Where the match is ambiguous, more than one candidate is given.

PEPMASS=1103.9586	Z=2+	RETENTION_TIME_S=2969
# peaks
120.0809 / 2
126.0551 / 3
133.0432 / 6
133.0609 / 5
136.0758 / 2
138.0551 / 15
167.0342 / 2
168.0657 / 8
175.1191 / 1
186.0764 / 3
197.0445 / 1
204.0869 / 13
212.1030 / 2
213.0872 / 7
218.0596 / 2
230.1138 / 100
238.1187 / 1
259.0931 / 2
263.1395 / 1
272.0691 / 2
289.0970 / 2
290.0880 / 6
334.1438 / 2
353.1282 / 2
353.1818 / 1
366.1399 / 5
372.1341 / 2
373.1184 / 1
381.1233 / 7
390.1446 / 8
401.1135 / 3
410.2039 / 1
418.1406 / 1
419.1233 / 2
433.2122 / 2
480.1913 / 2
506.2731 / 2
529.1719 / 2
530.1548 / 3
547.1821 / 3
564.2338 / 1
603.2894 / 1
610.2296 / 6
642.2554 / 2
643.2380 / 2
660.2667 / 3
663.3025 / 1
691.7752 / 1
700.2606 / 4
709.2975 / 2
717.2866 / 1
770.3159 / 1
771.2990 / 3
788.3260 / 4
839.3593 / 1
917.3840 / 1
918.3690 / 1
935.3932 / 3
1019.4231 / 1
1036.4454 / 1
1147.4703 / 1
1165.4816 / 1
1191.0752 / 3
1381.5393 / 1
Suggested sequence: QC(cam)EELGAFTESM(ox)VVYGC(cam)PN
Reliability: 99%
Mods: carbamidomethylation on C2, oxidation on M12 and carbamidomethylation on C17 | Elemental formula: C92H139N23O34S3 | Precursor error: +0.4 ppm | Intensity explained: 74%
Ions assigned: immonium F (120.0809) | immonium C(cam) (133.0432) | y1 (133.0609) | immonium Y (136.0758) | y2-H2O (212.1030) | y2-NH3 (213.0872) | internal GC(cam) (218.0596) | y2 (230.1138) | internal EE (259.0931) | internal VY (263.1395) | b2-NH3 (272.0691) | b2 (289.0970) | internal SM(ox)V (334.1438) | y3-H2O (372.1341) | y3-NH3 (373.1184) | internal YGC(cam) (381.1233) | y3 (390.1446) | b3-NH3 (401.1135) | b3 (418.1406) | internal C(cam)EE (419.1233) | internal SM(ox)VV (433.2122) | internal VYGC(cam) (480.1913) | b4-H2O (529.1719) | b4-NH3 (530.1548) | b4 (547.1821) | y5 (610.2296) | b5-H2O (642.2554) | b5-NH3 (643.2380) | b5 (660.2667) | b6-NH3 (700.2606) | y6 (709.2975) | b6 (717.2866) | b7-H2O (770.3159) | b7-NH3 (771.2990) | b7 (788.3260) | b8-H2O (917.3840) | b8-NH3 (918.3690) | b8 (935.3932) | b9-NH3 (1019.4231) | b9 (1036.4454) | b10-H2O (1147.4703) | b10 (1165.4816) | b12-H2O (1381.5393)

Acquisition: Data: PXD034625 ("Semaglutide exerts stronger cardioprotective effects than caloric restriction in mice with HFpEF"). Organism of origin: Mus musculus. Proteins from plasma digested with trypsin, peptides fractionated offline (Dionex Ultimate 3000), separated by Easy-nLC 1200 and measured on Orbitrap Exploris 480 or Q Exactive HF; DDA library runs, DIA for samples. Recorded for this sample: material: blood plasma. Enzyme: trypsin. For these spectra the fragmentation method was HCD.